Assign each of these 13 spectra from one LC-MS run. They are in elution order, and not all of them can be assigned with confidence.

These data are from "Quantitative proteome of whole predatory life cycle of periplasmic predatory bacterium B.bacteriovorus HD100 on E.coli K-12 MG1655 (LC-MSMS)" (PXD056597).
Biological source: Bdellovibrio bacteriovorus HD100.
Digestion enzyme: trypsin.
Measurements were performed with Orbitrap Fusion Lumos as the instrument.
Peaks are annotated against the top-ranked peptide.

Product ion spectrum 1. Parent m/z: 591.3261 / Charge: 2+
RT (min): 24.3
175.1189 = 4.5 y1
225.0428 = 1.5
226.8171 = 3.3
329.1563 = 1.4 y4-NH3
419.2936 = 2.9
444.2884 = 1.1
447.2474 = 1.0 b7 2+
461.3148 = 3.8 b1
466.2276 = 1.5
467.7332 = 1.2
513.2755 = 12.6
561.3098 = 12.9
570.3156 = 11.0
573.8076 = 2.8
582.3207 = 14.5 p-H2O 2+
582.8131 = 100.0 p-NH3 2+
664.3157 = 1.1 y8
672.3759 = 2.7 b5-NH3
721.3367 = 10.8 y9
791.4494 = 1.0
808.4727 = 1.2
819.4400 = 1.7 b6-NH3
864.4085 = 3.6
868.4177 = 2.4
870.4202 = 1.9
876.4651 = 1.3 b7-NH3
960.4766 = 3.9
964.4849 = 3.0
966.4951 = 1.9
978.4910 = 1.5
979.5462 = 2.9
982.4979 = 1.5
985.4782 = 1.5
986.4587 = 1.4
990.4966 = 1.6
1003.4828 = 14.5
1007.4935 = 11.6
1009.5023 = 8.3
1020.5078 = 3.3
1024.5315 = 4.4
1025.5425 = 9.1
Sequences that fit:
1. (tmtpro)-RGGGGFGGGR - 0.90
Theoretical neutral mass: 1180.6386 Da
Error: -0.8 ppm
Matched intensity: 52%
Residues the ladder does not order: G3-G7

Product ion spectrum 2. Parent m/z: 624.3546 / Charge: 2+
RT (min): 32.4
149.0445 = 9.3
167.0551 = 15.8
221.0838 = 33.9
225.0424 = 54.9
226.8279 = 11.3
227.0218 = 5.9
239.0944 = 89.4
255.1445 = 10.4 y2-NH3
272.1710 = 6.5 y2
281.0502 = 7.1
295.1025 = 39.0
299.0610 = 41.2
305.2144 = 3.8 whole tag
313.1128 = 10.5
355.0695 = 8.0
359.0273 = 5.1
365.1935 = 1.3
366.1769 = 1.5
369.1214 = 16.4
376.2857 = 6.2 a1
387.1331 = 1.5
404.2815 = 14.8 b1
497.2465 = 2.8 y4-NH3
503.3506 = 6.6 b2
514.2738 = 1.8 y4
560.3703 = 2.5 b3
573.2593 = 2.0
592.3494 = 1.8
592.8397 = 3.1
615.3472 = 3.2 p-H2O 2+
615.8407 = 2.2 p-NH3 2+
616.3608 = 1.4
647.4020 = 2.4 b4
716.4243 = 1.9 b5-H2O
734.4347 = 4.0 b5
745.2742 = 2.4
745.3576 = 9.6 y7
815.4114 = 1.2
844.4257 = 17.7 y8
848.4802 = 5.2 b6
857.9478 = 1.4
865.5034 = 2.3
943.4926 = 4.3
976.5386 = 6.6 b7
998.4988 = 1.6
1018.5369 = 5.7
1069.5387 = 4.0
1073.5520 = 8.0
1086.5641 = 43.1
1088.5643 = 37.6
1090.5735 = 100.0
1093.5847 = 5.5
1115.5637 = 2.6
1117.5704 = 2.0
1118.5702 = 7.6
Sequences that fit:
1. (tmtpro)-VVGSSNQPR - 0.90
Theoretical neutral mass: 1246.6954 Da
Error: -0.6 ppm
Matched intensity: 16%
Residues the ladder does not order: P8-R9

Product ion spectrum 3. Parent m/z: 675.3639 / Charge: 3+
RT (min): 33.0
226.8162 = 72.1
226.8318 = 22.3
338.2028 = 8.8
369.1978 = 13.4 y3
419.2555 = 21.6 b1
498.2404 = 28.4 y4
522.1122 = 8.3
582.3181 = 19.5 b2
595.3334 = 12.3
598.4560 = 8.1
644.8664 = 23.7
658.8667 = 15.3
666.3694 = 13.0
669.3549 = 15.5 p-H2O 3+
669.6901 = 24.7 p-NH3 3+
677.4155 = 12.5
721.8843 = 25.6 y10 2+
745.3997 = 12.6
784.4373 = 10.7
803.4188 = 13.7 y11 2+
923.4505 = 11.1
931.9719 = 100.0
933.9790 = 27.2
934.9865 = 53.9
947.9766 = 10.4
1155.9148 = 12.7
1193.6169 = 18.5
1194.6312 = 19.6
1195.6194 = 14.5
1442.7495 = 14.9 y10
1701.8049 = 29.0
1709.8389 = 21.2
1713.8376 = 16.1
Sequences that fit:
1. (tmtpro)-NYPQATK(tmtpro)DEHGR - 0.90
Theoretical neutral mass: 2023.0732 Da
Error: -1.7 ppm
Matched intensity: 24%
Residues the ladder does not order: P3-D8, H10-R12

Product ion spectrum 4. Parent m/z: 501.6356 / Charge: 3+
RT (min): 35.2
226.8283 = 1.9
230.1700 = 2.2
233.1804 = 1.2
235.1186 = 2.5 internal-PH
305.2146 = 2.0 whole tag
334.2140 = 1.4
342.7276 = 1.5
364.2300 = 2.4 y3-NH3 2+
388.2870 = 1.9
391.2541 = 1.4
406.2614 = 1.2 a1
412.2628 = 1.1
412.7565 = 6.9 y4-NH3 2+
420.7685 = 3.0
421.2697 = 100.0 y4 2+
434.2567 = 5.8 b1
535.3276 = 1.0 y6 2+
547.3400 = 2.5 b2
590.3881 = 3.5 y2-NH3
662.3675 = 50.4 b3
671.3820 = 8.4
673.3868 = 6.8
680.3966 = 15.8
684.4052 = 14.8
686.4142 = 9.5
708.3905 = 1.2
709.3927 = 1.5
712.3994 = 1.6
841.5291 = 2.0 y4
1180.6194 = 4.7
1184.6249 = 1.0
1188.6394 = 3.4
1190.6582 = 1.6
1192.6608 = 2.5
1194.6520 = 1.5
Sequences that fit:
1. (tmtpro)-ELDPHK(tmtpro)R - 0.75
2. another sequence or form - 0.25

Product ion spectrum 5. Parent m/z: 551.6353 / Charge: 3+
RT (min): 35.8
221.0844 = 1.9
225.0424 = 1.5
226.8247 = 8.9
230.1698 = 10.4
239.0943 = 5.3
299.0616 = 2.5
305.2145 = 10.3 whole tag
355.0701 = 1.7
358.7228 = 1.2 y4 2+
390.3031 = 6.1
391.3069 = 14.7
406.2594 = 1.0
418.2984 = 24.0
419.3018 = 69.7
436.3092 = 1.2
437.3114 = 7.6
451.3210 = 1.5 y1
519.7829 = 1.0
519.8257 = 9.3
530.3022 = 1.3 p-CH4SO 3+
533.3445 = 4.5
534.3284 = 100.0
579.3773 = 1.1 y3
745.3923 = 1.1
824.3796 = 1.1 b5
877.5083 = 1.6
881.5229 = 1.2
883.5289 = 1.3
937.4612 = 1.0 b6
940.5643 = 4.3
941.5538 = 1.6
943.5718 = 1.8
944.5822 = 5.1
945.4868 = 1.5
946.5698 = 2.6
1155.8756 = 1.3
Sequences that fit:
1. (tmtpro)-GM(ox)EEGLHGAK(tmtpro) - 0.90
Theoretical neutral mass: 1651.8849 Da
Error: -0.5 ppm
Matched intensity: 6%
Residues the ladder does not order: G1-G5, G8-A9

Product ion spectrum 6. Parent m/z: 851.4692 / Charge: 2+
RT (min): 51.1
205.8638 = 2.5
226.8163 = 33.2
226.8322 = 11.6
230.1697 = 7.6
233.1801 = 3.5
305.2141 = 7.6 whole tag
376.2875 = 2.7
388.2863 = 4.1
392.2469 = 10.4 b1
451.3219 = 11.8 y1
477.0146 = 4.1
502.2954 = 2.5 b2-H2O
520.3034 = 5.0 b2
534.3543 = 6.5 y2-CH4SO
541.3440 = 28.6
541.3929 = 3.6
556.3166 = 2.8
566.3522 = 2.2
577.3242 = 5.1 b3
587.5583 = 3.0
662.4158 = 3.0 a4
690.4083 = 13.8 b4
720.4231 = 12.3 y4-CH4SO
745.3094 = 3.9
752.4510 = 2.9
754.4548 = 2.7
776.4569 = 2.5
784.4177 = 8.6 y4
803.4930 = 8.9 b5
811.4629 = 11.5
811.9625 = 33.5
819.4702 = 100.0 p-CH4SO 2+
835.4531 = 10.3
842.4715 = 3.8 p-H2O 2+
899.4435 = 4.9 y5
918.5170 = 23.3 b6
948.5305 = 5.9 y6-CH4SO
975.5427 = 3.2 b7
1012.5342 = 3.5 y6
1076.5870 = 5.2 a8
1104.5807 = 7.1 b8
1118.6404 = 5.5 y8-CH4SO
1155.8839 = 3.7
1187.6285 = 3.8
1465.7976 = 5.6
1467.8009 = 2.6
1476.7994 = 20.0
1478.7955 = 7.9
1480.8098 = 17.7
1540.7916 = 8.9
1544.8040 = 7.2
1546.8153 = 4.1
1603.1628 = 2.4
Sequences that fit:
1. (tmtpro)-SQGLIDGEM(ox)K(tmtpro) - 0.99
Theoretical neutral mass: 1700.9264 Da
Error: -1.5 ppm
Matched intensity: 50%
Residues the ladder does not order: none

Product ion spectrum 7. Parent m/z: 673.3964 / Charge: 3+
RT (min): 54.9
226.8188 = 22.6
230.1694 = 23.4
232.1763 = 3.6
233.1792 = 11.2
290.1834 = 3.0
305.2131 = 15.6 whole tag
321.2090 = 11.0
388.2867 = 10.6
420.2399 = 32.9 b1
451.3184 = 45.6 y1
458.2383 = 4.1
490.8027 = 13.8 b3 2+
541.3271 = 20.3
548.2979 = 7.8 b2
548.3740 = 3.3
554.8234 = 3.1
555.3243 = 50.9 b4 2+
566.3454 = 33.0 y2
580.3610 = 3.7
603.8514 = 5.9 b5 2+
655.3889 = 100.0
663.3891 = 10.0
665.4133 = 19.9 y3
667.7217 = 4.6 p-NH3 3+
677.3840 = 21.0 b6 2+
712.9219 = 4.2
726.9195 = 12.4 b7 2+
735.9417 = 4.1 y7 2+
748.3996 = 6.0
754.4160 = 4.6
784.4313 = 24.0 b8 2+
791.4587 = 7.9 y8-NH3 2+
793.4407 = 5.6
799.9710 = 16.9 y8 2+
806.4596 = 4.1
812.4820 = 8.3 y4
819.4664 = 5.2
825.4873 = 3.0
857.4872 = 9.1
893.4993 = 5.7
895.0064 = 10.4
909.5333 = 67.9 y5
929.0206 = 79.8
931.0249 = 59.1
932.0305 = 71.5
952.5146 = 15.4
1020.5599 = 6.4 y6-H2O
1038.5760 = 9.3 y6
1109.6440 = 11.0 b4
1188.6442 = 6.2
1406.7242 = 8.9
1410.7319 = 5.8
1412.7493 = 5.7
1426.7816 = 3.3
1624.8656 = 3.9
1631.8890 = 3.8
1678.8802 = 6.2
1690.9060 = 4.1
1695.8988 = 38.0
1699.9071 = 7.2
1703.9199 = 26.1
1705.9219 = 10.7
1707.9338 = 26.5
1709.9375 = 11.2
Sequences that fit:
1. (tmtpro)-DQK(tmtpro)EPFVDK(tmtpro) - 0.99
Theoretical neutral mass: 2017.1666 Da
Error: +0.4 ppm
Matched intensity: 38%
Residues the ladder does not order: none

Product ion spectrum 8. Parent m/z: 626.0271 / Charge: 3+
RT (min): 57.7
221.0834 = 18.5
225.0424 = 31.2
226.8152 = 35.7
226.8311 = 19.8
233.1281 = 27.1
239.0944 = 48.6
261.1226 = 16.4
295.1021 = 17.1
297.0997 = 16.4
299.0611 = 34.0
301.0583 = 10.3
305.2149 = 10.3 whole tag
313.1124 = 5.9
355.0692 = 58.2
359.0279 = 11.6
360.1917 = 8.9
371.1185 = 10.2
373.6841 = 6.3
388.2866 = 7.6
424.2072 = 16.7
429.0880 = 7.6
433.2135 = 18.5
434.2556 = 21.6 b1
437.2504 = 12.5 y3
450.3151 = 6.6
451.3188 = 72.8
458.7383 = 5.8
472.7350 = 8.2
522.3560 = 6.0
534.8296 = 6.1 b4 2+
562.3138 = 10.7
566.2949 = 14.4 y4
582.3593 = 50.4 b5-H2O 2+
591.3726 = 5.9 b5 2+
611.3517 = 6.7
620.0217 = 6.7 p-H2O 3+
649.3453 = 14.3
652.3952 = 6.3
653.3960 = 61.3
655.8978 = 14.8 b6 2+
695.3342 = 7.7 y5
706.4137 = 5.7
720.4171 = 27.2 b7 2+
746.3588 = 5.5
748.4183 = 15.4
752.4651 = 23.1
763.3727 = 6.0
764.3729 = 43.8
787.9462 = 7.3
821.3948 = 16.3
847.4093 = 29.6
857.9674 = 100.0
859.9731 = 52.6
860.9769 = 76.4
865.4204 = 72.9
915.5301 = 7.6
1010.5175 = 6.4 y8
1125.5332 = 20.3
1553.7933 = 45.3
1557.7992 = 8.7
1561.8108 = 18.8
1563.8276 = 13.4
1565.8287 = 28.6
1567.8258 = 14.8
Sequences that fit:
1. (tmtpro)-EK(tmtpro)TTLEEYVR - 0.90
Theoretical neutral mass: 1875.0599 Da
Error: -0.2 ppm
Matched intensity: 13%
Residues the ladder does not order: Y8-R10
Probable co-eluting peptide: (tmtpro)-EQSDTPYVAMK(tmtpro)/3 at m/z 626.34, with y1 (451.3188); b2 (562.3138); b3 (649.3453); y3 (653.3960); y4 (752.4651); b4 (764.3729); b5 (865.4204); y5 (915.5301); b7 (1125.5332)

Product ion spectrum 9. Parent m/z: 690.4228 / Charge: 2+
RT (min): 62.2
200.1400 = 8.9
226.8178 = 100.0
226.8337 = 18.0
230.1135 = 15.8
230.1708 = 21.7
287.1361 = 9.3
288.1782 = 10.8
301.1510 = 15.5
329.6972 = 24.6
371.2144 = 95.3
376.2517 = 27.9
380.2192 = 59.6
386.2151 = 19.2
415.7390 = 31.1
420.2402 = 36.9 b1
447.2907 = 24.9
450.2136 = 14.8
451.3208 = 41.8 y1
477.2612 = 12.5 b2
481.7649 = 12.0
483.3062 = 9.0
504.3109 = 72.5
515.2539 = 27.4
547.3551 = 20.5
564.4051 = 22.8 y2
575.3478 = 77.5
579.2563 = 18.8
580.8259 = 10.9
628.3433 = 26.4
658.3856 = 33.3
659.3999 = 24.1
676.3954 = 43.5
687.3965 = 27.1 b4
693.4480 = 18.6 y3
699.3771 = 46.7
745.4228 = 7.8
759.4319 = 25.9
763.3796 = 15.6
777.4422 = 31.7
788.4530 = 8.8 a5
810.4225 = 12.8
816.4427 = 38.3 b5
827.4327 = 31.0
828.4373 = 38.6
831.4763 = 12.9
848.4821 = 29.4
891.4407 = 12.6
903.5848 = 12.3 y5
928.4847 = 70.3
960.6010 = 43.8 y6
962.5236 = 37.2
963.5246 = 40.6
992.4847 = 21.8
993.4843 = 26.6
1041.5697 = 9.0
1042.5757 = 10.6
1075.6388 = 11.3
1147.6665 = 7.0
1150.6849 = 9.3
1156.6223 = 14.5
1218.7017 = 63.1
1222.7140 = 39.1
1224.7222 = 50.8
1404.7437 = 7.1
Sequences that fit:
1. (tmtpro)-DGPIELK(tmtpro) - 0.90
Theoretical neutral mass: 1378.8317 Da
Error: -0.5 ppm
Matched intensity: 14%
Residues the ladder does not order: P3-I4
Probable co-eluting peptide: (tmtpro)-AAGATTANITQAIEQM(ox)R/3 at m/z 689.70, with b2 (447.2907); y3 (450.2136); b3 (504.3109); b4 (575.3478); y4 (579.2563); b5 (676.3954); y6 (763.3796); b6 (777.4422); b7 (848.4821); y7 (891.4407); b8 (962.5236); y8 (992.4847)

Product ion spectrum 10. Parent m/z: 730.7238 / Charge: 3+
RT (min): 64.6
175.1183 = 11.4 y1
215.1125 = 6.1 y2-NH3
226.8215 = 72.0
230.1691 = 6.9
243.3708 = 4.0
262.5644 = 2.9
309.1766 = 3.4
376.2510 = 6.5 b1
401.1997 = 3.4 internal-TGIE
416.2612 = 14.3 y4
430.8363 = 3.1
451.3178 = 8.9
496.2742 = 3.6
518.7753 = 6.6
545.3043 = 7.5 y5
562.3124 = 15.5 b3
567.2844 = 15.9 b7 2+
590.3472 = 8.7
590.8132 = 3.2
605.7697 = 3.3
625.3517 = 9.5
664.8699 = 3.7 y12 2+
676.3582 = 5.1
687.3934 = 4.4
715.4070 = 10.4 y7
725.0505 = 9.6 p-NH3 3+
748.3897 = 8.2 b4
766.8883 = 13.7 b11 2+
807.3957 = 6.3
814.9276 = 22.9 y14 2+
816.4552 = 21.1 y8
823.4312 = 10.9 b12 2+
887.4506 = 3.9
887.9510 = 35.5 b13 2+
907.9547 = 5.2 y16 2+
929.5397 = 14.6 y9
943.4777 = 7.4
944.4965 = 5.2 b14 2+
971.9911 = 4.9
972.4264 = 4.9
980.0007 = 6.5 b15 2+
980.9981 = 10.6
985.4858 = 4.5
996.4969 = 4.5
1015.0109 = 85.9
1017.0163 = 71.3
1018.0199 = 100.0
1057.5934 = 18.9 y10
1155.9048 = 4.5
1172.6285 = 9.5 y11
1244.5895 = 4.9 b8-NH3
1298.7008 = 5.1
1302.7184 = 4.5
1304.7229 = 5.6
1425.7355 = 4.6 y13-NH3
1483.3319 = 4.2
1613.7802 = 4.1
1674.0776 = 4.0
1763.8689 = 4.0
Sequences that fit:
1. (tmtpro)-AGEWNRDQITGIELAGR - 0.99
Theoretical neutral mass: 2189.1514 Da
Error: -0.8 ppm
Matched intensity: 37%
Residues the ladder does not order: G2-E3

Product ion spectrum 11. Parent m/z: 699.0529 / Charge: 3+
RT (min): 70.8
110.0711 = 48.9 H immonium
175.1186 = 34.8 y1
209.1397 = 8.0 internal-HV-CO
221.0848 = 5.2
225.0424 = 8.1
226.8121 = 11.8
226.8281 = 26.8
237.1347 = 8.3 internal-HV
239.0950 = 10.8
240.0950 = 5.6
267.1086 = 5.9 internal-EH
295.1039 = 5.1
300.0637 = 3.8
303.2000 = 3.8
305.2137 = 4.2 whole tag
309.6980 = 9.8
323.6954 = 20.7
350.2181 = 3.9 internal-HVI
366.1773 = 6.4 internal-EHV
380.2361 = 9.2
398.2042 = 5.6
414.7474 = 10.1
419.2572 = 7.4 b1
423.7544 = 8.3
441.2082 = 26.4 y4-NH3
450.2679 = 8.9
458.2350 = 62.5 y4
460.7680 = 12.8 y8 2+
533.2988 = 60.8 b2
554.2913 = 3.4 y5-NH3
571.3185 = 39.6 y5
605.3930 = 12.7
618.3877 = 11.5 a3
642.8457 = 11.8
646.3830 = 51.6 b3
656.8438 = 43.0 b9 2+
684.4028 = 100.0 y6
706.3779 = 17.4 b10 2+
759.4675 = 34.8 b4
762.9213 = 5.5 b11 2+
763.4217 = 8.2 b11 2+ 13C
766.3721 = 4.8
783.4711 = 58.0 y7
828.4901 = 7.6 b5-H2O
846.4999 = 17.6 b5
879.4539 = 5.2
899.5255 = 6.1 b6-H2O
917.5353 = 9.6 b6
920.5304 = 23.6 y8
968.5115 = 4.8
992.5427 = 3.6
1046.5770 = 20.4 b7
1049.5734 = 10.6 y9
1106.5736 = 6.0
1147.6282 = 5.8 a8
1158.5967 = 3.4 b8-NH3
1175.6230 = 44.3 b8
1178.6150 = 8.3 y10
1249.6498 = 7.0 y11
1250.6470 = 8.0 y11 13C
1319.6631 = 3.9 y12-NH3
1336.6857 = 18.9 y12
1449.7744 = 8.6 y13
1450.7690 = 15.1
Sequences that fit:
1. (tmtpro)-NNILSAEEHVIIPADR - 0.99
Theoretical neutral mass: 2094.1394 Da
Error: -1.2 ppm
Matched intensity: 80%
Residues the ladder does not order: P13-D15

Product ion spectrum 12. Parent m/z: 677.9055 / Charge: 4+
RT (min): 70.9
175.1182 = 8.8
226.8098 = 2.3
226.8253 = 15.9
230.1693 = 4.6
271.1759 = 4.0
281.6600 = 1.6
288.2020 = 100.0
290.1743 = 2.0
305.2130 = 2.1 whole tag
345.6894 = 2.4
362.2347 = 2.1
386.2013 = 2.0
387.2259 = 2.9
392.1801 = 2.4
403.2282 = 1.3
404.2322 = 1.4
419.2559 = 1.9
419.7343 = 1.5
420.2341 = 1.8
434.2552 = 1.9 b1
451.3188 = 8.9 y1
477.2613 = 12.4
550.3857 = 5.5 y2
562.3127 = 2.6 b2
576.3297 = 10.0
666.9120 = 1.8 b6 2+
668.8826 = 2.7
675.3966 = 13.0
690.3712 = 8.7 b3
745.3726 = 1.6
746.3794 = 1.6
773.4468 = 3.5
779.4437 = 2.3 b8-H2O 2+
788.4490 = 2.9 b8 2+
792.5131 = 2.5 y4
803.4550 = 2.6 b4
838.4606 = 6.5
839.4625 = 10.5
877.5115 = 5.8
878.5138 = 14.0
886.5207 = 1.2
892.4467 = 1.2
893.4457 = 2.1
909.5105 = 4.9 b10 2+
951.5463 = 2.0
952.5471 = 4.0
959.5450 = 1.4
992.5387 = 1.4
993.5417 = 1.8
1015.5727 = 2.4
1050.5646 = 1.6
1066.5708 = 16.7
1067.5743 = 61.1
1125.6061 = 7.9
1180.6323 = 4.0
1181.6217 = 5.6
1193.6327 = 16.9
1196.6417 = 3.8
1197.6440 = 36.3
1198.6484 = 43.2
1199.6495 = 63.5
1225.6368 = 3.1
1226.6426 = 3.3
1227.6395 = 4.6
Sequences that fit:
1. (tmtpro)-EQQIPK(tmtpro)QDIEVIEVK(tmtpro) - 0.90
Theoretical neutral mass: 2707.5942 Da
Error: -0.5 ppm
Matched intensity: 8%
Residues the ladder does not order: P5-K6, Q7-D8, I9-E10, I12-E13
Probable co-eluting peptide: (tmtpro)-GDVVYLDLR/2 at m/z 677.39, with y1 (175.1182); y2 (288.2020); y3 (403.2282); b2 (477.2613); b3 (576.3297); b4 (675.3966); b5 (838.4606); y7 (877.5115); b6 (951.5463); y8 (992.5387); b7 (1066.5708)

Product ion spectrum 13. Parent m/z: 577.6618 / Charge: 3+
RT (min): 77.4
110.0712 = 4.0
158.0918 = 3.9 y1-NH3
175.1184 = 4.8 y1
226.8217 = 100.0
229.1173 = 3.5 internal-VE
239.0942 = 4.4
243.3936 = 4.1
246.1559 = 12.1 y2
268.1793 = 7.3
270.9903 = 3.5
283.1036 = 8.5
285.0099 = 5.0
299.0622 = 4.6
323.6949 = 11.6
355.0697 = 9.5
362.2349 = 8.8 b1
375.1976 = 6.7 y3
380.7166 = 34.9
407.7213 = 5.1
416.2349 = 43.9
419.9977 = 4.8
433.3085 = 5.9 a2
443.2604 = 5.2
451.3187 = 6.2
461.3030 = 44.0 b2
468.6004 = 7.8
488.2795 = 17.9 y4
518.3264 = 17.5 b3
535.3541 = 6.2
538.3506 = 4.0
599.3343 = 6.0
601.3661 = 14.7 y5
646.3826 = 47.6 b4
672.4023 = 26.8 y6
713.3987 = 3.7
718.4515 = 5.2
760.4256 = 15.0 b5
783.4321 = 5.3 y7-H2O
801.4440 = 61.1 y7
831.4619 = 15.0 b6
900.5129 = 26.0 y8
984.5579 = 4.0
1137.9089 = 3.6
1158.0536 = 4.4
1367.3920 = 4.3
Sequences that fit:
1. (tmtpro)-GVGQNAVEAIIEAR - 0.99
Theoretical neutral mass: 1729.9647 Da
Error: -0.7 ppm
Matched intensity: 52%
Residues the ladder does not order: none